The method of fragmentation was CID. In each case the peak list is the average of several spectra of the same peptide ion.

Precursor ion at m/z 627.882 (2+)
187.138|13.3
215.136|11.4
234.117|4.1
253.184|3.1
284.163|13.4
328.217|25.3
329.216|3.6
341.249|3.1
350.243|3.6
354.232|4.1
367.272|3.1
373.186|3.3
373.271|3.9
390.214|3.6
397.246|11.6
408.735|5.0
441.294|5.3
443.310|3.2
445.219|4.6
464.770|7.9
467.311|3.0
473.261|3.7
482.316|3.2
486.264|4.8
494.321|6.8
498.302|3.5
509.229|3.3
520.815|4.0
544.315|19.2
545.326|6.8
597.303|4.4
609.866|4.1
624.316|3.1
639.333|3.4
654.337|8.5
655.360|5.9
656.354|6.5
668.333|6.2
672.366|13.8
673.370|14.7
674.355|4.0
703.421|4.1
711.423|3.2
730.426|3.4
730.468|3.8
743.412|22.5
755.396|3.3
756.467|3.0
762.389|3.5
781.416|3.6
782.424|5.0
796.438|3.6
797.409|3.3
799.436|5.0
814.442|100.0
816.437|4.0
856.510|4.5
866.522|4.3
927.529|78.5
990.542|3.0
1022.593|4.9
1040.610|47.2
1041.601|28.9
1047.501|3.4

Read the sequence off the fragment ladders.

Precursor: m/z 627.882; charge: 2+; neutral mass: 1253.749 Da.

y-ion ladder, read starting at the C-terminus, from H2O plus a proton (19.018):
y2 284.163: +265.145 = a gap that could be H + K
y3 397.246: +113.083 = L/I
y4 544.315: +147.069 = F
y5 672.366: +128.051 = Q
y6 743.412: +71.046 = A
y7 814.442: +71.030 = A
y8 927.529: +113.087 = L/I
y9 1040.610: +113.081 = L/I
From the final y ion to the whole peptide (MH+): 214.15 = a gap that could be L/I + T

Start at 1.007 (a proton) and follow the b series from the N-terminus:
b2 215.136: +214.129 = a gap that could be L/I + T
b3 328.217: +113.081 = L/I
b4 441.294: +113.077 = L/I
b(n) 711.423: +270.129 = a gap that could be N + R

Result: [214.129]LLAAQFL[265.145], incomplete where a mass is shown. Any L could be I.

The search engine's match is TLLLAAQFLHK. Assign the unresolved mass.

214.129: TL, 214.132 by calculation
265.145: HK, 265.154 by calculation
Calculated mass 1253.750 Da; observed 1253.749 Da.

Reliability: 0.99
Fragment annotation:
187.14 → a2
215.14 → b2
284.16 → y2
328.22 → b3
329.22 → b3+i
397.25 → y3
441.29 → b4
494.32 → b5-H2O
520.82 → y9^2
544.32 → y4
545.33 → y4+i
655.36 → y5-NH3
672.37 → y5
711.42 → b7
743.41 → y6
797.41 → y7-NH3
814.44 → y7
927.53 → y8
1040.61 → y9
1041.60 → y9+i